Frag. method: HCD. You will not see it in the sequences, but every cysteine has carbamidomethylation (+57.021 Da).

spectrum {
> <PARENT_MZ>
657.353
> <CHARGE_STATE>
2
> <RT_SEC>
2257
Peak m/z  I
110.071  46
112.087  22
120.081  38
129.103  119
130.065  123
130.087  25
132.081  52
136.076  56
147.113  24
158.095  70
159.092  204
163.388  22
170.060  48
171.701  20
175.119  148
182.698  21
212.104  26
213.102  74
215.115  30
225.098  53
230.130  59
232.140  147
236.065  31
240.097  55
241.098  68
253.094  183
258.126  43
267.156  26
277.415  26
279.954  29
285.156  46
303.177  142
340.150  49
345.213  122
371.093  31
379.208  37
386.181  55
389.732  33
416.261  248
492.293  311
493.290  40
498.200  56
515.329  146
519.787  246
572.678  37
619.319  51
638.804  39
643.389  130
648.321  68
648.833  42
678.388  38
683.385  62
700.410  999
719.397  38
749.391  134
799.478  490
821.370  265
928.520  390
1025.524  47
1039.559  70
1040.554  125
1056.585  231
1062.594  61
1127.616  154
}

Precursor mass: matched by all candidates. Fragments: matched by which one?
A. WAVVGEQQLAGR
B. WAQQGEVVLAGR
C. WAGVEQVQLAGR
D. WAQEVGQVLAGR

Candidate D, WAQEVGQVLAGR.

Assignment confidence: 0.99
Fragment matches:
y(1)	175.119
y(2)	232.140
y(3)	303.177
y(4)	416.261
y(5)	515.329
y(6)	643.389
y(7)	700.410
y(8)	799.478
y(9)	928.520
y(10)	1056.585
y(11)	1127.616
b(2)	258.126
b(3)	386.181
y(2)-NH3	215.115
y(7)-NH3	683.385
y(10)-NH3	1039.559
y(10)-H2O 2+	519.787
b(4)-NH3	498.200
a(2)	230.130
parent-NH3 2+	648.833
internal VGQ	285.156
Imm-R-NH3	112.087
Imm-W	159.092